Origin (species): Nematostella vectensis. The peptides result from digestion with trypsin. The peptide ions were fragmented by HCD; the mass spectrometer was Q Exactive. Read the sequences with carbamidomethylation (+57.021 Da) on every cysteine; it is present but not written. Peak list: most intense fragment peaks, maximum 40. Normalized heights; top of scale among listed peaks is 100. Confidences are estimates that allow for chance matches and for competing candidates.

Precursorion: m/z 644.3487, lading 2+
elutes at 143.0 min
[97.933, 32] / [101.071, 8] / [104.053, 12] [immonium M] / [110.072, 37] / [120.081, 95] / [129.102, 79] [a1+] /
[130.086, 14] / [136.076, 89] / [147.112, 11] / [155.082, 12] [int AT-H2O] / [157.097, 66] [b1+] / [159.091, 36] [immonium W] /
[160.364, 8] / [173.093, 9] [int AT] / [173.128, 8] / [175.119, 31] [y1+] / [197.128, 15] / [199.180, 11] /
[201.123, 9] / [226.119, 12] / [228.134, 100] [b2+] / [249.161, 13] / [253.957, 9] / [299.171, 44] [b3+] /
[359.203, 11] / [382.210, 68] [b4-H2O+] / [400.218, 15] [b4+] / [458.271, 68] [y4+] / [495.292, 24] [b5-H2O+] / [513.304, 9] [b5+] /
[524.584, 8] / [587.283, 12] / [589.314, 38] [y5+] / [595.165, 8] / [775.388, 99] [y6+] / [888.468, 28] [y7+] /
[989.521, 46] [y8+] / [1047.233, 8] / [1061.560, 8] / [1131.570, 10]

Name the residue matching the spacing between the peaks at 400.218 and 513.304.
For a gap of 113.086, the match is leucine or isoleucine (L/I), with residue mass 113.084.

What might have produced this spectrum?
(carb)-LAATLWMPSVR
Conf.: fairly high

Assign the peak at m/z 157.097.
It is b1+ at m/z 157.097: the first residue (L), charge 1+.